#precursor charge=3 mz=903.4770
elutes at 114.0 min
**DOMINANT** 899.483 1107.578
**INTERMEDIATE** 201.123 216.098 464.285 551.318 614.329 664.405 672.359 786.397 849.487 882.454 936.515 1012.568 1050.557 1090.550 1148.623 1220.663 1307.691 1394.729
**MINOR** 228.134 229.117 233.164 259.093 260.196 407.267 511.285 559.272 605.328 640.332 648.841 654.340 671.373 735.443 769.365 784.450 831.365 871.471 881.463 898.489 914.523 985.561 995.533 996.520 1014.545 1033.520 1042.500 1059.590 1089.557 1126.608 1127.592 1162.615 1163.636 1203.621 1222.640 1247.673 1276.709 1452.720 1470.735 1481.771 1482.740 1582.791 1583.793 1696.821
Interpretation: DISKDLNIINTSSSIGNSNALSGFLK (high)
Mods: none
Molecular formula: C116H194N32O42
Precursor error: +2.3 ppm
Source protein: Beta-ketoacyl synthase (BATR1942_00930, A0ABM9SYB9)
Organism: Bacillus atrophaeus
Precursor neutral mass: 2707.409 Da
Order not shown by the fragments: D1-I2, S3-D5, L25-K26
Labelled peaks: 1107.578 = y11, 899.483 = b8, 551.318 = y5, 1012.568 = b9, 1050.557 = y10, 1090.550 = y11-NH3, 786.397 = b7, 201.123 = a2, 1394.729 = y14, 936.515 = y9, 1220.663 = y12, 216.098 = int NT, 464.285 = y4, 664.405 = y6, 1307.691 = y13, 849.487 = y8, 882.454 = b8-NH3, 614.329 = b11++, 672.359 = b6, 260.196 = y2, 735.443 = y7, 228.134 = int LN, 1126.608 = b10, 1481.771 = y15, 229.117 = b2, 995.533 = b9-NH3, 605.328 = b11-H2O++, 648.841 = b12-H2O++, 1470.735 = b14-H2O, 1583.793 = y16 13C, 1033.520 = y10-NH3, 654.340 = y13++, 769.365 = b7-NH3, 1696.821 = y17, 1203.621 = y12-NH3, 1089.557 = y11-H2O, 881.463 = b8-H2O, 559.272 = b5, 1582.791 = y16, 407.267 = y3

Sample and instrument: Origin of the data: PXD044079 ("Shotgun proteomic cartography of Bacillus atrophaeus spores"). Species: Bacillus atrophaeus ATCC 9372. Experimental condition: strain: ATCC 9372; material: spores; extract: SDS-PAGE single band, trypsin digest. Digestion protease: trypsin. The mass spectrometer was Q Exactive HF.